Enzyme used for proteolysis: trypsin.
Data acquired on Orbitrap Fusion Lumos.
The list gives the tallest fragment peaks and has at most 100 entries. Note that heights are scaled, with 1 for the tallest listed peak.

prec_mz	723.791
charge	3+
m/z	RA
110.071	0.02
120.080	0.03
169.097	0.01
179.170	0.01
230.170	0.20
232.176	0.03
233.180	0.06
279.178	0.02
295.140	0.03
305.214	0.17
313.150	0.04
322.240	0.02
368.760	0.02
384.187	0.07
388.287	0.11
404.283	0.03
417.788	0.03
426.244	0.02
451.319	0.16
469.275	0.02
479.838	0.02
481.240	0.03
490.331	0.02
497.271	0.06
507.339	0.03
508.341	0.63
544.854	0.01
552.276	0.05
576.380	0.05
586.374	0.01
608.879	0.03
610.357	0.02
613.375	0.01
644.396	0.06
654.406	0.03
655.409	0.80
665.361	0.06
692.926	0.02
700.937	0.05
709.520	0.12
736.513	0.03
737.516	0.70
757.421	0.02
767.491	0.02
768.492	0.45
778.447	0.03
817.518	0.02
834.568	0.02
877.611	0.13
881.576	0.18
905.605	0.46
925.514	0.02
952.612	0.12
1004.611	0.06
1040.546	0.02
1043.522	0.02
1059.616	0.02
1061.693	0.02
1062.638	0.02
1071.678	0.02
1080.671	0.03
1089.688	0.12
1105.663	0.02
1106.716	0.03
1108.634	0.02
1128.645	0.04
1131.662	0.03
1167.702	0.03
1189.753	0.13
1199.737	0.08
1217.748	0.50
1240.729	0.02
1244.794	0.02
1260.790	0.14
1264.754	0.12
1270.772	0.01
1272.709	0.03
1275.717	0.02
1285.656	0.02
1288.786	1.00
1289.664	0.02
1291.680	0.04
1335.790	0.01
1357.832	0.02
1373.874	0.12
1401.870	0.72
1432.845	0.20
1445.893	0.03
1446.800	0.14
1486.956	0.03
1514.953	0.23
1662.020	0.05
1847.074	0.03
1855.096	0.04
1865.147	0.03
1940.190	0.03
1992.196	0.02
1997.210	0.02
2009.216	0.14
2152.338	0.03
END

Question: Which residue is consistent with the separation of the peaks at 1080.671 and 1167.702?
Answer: The residue matching the gap of 87.031 is serine (S), residue mass 87.032.

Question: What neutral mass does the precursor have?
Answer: A neutral mass of 2168.351 Da follows from (m/z − 1.00728) × 3.

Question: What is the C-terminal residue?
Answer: K, that is, lysine.

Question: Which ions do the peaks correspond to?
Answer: y1 +K[TMTpro] = 451.319; y2 +G = 508.341; y3 +F = 655.409; y4 +L = 768.492; y5 +L = 881.576; y6 +A = 952.612; y7 +Q = 1080.671; y8 +S = 1167.702; y9 +P = 1264.754; y10 +A = 1335.790; y11 +P = 1432.845; b1 +[TMTpro]-K[TMTpro] = 737.516; b2 +P = 834.568; b2++ = 417.788; b3 +A = 905.605; b5 +PS = 1089.688; b6 +Q = 1217.748; b7 +A = 1288.786; b8 +L = 1401.870; b9 +L = 1514.953; b10 +F = 1662.020; y2-H2O = 490.331; b5-H2O = 1071.678; b6-H2O = 1199.737; b7-H2O = 1270.772; b8-NH3++ = 692.926; a1 = 709.520; a3 = 877.611; a5 = 1061.693; a6 = 1189.753; a7 = 1260.790; a8 = 1373.874; a9 = 1486.956; PA internal = 169.097; PSQ-H2O internal = 295.140; PSQ internal = 313.150; APSQ internal = 384.187; PAPSQ internal = 481.240; PSQAL internal = 497.271; PAPSQA internal = 552.276; PSQALL internal = 610.357; immonium F = 120.080; whole tag = 305.214

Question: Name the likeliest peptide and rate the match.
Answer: [TMTpro]-K[TMTpro]PAPSQALLFGK[TMTpro] 99%

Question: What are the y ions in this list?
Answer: y1, y2, y3, y4, y5, y6, y7, y8, y9, y10 and y11.

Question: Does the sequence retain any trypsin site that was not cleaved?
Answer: No.

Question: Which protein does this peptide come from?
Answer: Branched-chain-amino-acid aminotransferase, mitochondrial (Bcat2, O35855), residues 48 to 59; number of other genes with the same peptide: 1.

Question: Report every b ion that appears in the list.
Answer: b1, b2, b3, b5, b6, b7, b8, b9 and b10.